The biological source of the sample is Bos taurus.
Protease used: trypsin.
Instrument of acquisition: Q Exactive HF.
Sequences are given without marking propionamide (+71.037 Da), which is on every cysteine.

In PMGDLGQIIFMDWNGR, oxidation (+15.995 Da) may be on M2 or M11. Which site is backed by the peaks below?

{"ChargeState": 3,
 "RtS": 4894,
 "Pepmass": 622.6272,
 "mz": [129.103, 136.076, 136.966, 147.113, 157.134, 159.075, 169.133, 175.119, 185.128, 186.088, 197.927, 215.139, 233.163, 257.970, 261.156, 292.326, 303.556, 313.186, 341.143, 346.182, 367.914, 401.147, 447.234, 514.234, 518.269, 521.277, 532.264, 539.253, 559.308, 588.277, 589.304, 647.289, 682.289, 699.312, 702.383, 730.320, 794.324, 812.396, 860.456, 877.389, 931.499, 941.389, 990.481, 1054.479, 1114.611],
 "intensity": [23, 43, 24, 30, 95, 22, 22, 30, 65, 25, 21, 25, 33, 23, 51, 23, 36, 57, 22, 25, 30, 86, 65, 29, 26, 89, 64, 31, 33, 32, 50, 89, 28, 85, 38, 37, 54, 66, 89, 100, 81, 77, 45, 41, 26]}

Fits M11, not M2: b4 at 401.147, b7 at 699.312 and y7 at 941.389. M11 bears the modification, and the peptide is PMGDLGQIIFM(ox)DWNGR.

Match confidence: 99%
Marked peaks: 877.389 -> y7-CH4SO, 647.289 -> y5, 521.277 -> int IIFM(ox), 401.147 -> b4, 699.312 -> b7, 941.389 -> y7, 812.396 -> b8, 532.264 -> y4, 794.324 -> y6, 990.481 -> y8-CH4SO, 1054.479 -> y8, 175.119 -> y1, 514.234 -> b5, 682.289 -> b7-NH3, 346.182 -> y3